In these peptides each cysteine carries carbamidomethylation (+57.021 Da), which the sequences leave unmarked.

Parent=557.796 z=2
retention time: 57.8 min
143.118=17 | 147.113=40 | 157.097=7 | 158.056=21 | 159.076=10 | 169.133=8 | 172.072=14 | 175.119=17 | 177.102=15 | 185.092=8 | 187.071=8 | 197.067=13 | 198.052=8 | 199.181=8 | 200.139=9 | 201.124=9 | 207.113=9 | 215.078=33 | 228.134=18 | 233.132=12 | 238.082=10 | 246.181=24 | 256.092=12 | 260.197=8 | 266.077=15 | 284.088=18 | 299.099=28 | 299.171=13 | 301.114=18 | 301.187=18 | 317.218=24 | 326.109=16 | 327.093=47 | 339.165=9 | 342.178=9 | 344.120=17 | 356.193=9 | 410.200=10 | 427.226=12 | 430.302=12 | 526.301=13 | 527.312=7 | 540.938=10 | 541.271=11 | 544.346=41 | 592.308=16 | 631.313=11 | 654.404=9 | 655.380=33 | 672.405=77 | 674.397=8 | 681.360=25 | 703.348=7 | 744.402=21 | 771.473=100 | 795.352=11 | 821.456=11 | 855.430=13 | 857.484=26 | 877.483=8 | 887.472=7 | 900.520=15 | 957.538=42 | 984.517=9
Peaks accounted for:
147.113 y1 +K
246.181 y2 +V
317.218 y3 +A
430.302 y4 +L
544.346 y5 +N
672.405 y6 +Q
771.473 y7 +V
900.520 y8 +E
957.538 y9 +G
158.056 b1 +(+43.01)-N
215.078 b2 +G
344.120 b3 +E
655.380 y6-NH3
197.067 b2-H2O
198.052 b2-NH3
326.109 b3-H2O
327.093 b3-NH3
159.076 GE-CO internal
187.071 GE internal
200.139 VQ-CO internal
228.134 VQ internal
299.171 NLA internal
342.178 VQN internal
356.193 QNL internal
Peptide: (+43.01)-NGEVQNLAVK
Certainty: almost certain, 99%
Elemental formula: C46H79N15O17
Bonds covered: 9 of 9

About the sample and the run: Derived from Homo sapiens. Recorded for this sample: strain: NB4; material: cells; medium: RPMI-1640; method: label-free nanoLC-MS/MS, Q Exactive, Top10 HCD. Protein cleavage by trypsin. Frag. method: HCD.